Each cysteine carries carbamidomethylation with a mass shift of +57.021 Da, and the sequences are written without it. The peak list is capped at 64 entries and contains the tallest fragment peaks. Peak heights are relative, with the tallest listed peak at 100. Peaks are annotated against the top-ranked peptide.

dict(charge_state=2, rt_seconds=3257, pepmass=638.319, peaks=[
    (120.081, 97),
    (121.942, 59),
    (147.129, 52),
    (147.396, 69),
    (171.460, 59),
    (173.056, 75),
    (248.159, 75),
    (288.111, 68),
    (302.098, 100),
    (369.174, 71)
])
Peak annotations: {"y2": 248.159, "b2": 173.056, "b3": 302.098}
Best candidate: GDELLEEELTK, doubtful, 35%

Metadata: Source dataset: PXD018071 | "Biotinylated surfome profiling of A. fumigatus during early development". Origin (species): Aspergillus fumigatus CEA10. Conditions of this sample: strain: CEA10; extract: SDS buffer extract. Digest: trypsin. What were the spectra measured on? Q Exactive HF.